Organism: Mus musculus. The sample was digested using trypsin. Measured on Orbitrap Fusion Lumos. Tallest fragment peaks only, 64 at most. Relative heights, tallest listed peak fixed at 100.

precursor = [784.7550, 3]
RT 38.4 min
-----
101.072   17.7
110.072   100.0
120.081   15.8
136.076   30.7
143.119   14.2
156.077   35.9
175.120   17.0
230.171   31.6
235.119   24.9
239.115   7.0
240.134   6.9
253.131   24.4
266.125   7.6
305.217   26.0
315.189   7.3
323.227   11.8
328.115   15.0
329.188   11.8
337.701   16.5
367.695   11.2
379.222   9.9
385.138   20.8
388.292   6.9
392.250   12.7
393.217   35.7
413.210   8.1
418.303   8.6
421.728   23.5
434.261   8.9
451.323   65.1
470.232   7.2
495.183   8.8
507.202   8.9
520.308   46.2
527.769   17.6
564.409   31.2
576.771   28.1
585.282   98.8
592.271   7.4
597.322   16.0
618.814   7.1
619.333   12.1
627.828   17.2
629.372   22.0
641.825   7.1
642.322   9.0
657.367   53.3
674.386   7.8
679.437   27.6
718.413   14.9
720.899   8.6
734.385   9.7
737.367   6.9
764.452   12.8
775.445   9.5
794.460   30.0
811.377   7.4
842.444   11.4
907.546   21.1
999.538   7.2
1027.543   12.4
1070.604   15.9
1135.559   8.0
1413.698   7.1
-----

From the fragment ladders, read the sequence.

Precursor m/z = 784.7550, charge = 3+, neutral mass = 2351.243 Da.

y series, read from the C-terminus, starting from water plus a proton (19.018):
y1 451.323: +432.305 = K(+304.21)
y2 564.409: +113.086 = L/I
y3 679.437: +115.028 = D
y4 794.460: +115.023 = D
y5 907.546: +113.086 = L/I
y6 1070.604: +163.058 = Y
Last y ion to MH+: 1281.65 = residues left unassigned

b ladder as read from the N-terminus, with a proton (1.007) as the base:
b1 392.250: +391.243 = S with the terminal +304.21
b2 520.308: +128.058 = Q
b3 657.367: +137.059 = H
b5 842.444: +185.077 = possibly A + N, or G + Q

Given the precursor mass, the b ion at 842.444 and the y ion at 1070.604 break bonds that are 440.21 apart: residues left unassigned

Reading, N- to C-terminus: (tmtpro)-SQH[185.077][440.21]YLDDLK(tmtpro) (unresolved stretches are given as masses). Mass does not tell L from I, so L stands for either.

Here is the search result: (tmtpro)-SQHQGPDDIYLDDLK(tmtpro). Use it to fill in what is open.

Gap 185.077 -> QG (185.080)
Gap 440.21 -> PDDI (440.191)
Peptide mass: 2351.225 Da (calculated).

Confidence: near certain, 99%
Ions assigned:
imm. H 110.072
b8^2 585.282
y1 451.323
b3 657.367
b2 520.308
b4^2 393.217
y2 564.409
imm. Y 136.076
y4 794.460
b8-NH3^2 576.771
y3 679.437
intact tag 305.217
b5^2 421.728
a3 629.372
y5 907.546
int. GPDD 385.138
imm. Q 101.072
b7^2 527.769
y6 1070.604
int. PDD 328.115
b1 392.250
b3^2 329.188
b5 842.444
b9^2 M+1 642.322
b5-NH3^2 413.210
int. QH 266.125
b9^2 641.825